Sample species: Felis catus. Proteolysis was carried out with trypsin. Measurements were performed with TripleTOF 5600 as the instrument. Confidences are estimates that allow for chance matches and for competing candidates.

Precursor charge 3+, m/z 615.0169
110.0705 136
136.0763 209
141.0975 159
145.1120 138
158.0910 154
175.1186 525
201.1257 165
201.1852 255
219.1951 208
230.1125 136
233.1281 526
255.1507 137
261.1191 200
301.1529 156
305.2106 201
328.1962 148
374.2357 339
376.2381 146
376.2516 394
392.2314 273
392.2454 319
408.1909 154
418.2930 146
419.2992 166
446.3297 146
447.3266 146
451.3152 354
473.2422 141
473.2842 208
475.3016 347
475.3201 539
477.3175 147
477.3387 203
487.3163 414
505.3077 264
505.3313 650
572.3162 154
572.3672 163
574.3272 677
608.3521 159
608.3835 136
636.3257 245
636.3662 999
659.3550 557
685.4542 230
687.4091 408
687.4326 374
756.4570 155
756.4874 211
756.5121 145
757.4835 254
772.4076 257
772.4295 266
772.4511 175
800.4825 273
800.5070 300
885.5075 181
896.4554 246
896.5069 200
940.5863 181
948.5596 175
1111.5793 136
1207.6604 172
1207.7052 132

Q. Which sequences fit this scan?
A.
1. (itraq8)-SLMPYFLLTQAVR - 99%

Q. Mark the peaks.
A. immonium Y (136.08); y1-NH3 (158.09); y1 (175.12); int(TQA) (301.15); tag ion (305.21); y3-NH3 (328.20); b1 (392.25); int(PYF) (408.19); y4 (473.28); a2 (477.34); b2-H2O (487.32); b2 (505.33); y5 (574.33); a3 (608.38); b3 (636.37); y6 (687.41); y7 (800.51); y10 (1207.71)